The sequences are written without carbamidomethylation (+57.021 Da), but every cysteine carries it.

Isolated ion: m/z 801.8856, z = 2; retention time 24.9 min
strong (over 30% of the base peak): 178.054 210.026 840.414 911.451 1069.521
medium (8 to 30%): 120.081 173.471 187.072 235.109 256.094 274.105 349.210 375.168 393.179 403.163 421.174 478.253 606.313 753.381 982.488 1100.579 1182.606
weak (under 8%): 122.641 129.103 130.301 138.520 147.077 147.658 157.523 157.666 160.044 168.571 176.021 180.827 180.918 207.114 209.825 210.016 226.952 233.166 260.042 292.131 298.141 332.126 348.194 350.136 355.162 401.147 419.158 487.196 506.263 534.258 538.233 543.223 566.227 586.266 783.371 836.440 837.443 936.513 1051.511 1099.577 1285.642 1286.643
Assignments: 120.081 -> Imm-F; 129.103 -> y1-H2O; 187.072 -> b2; 207.114 -> SF-CO internal; 235.109 -> SF internal; 256.094 -> b3-H2O; 274.105 -> b3; 332.126 -> DSF-H2O internal; 348.194 -> SFI internal; 349.210 -> y3; 350.136 -> DSF internal; 393.179 -> a4; 403.163 -> b4-H2O; 421.174 -> b4; 478.253 -> y4; 506.263 -> a5; 534.258 -> b5; 606.313 -> y5; 753.381 -> y6; 840.414 -> y7; 911.451 -> y8; 982.488 -> y9; 1051.511 -> y10-H2O; 1069.521 -> y10; 1182.606 -> y11
Peptide call: ADSFISAASFQETTK - confident
PTMs: none | Chemical formula: C70H107N17O26 | Theoretical neutral mass: 1601.7573 Da | Intensity explained: 59% | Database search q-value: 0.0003 | Protein match: DNA-directed RNA polymerase subunit beta' (rpoC, Q1Q127) | Organism: Kuenenia stuttgartiensis | Peptide ends: one end was not made by the enzyme

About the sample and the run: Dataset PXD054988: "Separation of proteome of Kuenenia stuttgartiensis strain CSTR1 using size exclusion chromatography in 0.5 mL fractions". The sample analysed here came from Candidatus Kuenenia stuttgartensis. Conditions of this sample: run type: fraction series; strain: CSTR1; material: cell extract; extract: size exclusion fraction F4 (0.5 mL); fraction: F4. Proteins were subjected to digestion with trypsin. The instrument in this experiment was Orbitrap Fusion; ions were fragmented by HCD.